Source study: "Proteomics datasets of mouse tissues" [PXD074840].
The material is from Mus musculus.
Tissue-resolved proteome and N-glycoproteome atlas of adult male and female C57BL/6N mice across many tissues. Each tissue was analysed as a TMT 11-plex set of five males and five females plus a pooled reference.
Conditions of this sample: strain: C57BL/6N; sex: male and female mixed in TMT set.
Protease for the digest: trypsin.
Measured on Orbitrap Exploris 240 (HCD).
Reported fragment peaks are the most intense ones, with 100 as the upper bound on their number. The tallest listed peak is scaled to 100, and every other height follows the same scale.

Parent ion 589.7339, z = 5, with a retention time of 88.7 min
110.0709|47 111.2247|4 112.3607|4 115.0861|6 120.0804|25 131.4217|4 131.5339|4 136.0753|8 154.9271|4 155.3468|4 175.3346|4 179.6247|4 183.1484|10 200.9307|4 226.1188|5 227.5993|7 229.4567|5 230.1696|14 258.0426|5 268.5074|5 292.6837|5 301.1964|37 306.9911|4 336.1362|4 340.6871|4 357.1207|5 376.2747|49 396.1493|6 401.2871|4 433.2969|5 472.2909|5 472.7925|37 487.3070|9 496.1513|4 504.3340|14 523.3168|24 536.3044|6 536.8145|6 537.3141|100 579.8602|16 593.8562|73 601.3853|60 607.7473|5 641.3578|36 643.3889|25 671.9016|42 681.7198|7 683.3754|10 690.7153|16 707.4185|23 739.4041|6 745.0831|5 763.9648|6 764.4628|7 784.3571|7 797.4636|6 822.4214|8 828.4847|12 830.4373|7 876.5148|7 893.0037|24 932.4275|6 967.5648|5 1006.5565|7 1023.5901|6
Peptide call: [+229.1629]-K[+229.1629]ELDELVGAIEEHFFQPQK[+229.1629] (99%)
Backbone bonds with an ion: 15 of 18; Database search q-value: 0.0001; Taxon: Mus musculus
Ions assigned:
imm. H: 110.0709
imm. F: 120.0804
int QP: 226.1188
tag ion: 230.1696
y3-NH3++: 292.6837
y3++: 301.1964
y1: 376.2747
int EEH: 396.1493
b4++: 472.7925
y2-NH3: 487.3070
y2: 504.3340
b5++: 537.3141
b6++: 593.8562
y3: 601.3853
b13+++: 641.3578
b7++: 643.3889
b8++: 671.9016
b9++: 707.4185
b15+++: 739.4041
b10++: 763.9648
b10++ 13C: 764.4628
b11++: 828.4847
y12++: 830.4373
y5: 876.5148
b12++: 893.0037
y6-NH3: 1006.5565